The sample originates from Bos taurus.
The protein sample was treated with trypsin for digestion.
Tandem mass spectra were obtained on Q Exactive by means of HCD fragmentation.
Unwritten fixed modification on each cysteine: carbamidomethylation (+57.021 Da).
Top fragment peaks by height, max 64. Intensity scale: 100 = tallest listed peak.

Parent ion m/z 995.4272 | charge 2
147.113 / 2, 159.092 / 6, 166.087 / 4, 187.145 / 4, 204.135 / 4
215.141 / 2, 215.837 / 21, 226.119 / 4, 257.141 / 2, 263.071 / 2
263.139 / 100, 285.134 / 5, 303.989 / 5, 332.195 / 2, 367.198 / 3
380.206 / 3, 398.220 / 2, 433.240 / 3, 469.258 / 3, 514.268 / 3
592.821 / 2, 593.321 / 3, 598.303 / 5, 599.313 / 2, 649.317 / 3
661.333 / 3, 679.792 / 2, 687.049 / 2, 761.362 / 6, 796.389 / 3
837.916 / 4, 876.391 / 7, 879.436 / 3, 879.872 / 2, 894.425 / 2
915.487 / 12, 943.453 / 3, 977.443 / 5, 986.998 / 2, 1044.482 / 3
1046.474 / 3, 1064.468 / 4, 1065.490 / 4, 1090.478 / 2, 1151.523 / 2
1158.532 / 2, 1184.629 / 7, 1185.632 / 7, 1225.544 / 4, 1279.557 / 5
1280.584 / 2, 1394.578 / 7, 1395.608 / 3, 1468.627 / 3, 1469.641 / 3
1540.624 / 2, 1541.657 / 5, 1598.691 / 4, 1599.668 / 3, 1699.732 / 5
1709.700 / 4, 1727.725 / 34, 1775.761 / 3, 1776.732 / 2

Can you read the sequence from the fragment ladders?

With a charge of 2+, the precursor at m/z 995.4272 amounts to 1988.840 Da as a neutral molecule.

From the N-terminus, the b series, with one proton (1.007) as its origin:
b2 285.134: +284.127 = perhaps F + H (order unknown)
b3 398.220: +113.086 = L/I
b4 469.258: +71.038 = A
b5 598.303: +129.045 = E
b6 761.362: +163.059 = Y
b7 876.391: +115.029 = D
b8 977.443: +101.052 = T
b9 1064.468: +87.025 = S
b11 1279.557: +215.089 = perhaps N + T, or Q + S (order unknown)
b12 1394.578: +115.021 = D
b13 1541.657: +147.079 = F
b14 1598.691: +57.034 = G
b15 1727.725: +129.034 = E
Remainder from the last b ion to MH+ minus water: 244.11 = perhaps F + P, or L/I + M (order unknown)

Reading, N- to C-terminus: <284.127>LAEYDTS<215.089>DFGE<244.11> (unresolved stretches are given as masses). Each L may be isoleucine.

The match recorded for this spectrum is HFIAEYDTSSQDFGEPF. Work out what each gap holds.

284.127 = HF (calculated 284.127)
215.089 = SQ (calculated 215.091)
244.11 = PF (calculated 244.121)
Total: 1988.843 Da calculated, 1988.840 Da from the precursor.

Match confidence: very strong
Explained peaks: y1 166.087, y2 263.139, b2 285.134, b3 398.220, b4 469.258, b5 598.303, b6 761.362, b7 876.391, b8 977.443, b9 1064.468, b10 1151.523, b11 1279.557, b12 1394.578, b13 1541.657, b14 1598.691, b15 1727.725, b3-H2O 380.206, b9-H2O 1046.474, b15-H2O 1709.700, a2 257.141, a15 1699.732, int. FIA 332.195